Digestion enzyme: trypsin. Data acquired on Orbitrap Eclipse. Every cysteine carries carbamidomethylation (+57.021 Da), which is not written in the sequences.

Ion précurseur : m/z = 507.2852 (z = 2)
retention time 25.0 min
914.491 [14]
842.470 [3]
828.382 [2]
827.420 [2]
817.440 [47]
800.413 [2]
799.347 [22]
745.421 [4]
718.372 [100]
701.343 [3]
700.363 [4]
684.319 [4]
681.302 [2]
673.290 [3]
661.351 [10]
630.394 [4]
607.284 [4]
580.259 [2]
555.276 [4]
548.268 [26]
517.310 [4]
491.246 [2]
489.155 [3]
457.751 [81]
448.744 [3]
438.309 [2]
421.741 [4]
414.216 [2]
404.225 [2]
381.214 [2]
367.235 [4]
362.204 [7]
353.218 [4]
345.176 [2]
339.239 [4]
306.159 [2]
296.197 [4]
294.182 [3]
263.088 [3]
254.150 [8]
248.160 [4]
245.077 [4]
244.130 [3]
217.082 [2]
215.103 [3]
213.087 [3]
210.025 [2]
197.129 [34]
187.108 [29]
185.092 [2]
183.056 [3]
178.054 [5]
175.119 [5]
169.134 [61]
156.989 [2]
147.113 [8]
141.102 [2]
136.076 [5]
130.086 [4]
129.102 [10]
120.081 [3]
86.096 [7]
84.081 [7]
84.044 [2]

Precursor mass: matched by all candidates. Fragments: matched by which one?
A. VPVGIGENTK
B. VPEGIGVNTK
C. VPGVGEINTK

Choice A, VPVGIGENTK. How many b and y ions does each candidate match? 13 for A, 7 for B and 10 for C.

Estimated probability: 99%
Peak identities: {"y1 +K": 147.113, "y2 +T": 248.160, "y3 +N": 362.204, "y4 +E": 491.246, "y5 +G": 548.268, "y6 +I": 661.351, "y7 +G": 718.372, "y8 +V": 817.440, "y9 +P": 914.491, "y9^2": 457.751, "b2 +VP": 197.129, "b3 +V": 296.197, "b4 +G": 353.218, "y1-H2O": 129.102, "y1-NH3": 130.086, "y3-NH3": 345.176, "y7-H2O": 700.363, "y7-NH3": 701.343, "y8-NH3": 800.413, "y9-H2O^2": 448.744, "a2": 169.134, "int PVG": 254.150, "int PVGI": 367.235, "imm. E-H2O": 84.044, "imm. K-NH3": 84.081, "imm. L/I": 86.096}